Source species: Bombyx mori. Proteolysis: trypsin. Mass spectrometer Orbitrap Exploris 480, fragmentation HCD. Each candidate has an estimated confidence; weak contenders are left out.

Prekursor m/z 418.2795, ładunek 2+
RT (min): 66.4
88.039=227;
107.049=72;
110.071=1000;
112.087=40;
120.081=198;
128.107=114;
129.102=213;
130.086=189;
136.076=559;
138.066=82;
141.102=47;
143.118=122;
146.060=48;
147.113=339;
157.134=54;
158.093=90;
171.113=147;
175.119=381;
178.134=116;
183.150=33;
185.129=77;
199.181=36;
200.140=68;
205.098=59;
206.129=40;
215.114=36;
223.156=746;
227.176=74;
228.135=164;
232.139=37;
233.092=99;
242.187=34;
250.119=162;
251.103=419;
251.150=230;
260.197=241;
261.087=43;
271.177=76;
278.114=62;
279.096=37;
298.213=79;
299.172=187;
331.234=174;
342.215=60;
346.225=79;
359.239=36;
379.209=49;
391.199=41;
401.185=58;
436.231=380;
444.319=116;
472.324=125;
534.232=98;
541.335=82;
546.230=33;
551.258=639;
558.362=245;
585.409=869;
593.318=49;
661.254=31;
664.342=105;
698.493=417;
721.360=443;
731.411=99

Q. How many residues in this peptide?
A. 7 residues long.

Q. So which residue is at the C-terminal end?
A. It is arginine (R).

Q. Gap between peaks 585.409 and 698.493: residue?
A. The gap comes to 113.084. The residue that fits is leucine or isoleucine (L/I), residue mass 113.084.

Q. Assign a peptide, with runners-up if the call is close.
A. {"HILLALR": "almost certain"}

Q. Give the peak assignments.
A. 175.119: y1; 359.239: y3; 472.324: y4; 585.409: y5; 698.493: y6; 251.150: b2; 158.093: y1-NH3; 271.177: y2-NH3; 342.215: y3-NH3; 346.225: b3-H2O; 223.156: a2; 298.213: internal-LLA; 110.071: Imm-H; 112.087: Imm-R-NH3

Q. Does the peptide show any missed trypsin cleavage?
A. No, none.

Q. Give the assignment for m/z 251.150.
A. m/z 251.150 is b2: the first 2 residues (HI), charge 1+.

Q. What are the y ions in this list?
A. y1, y3, y4, y5 and y6.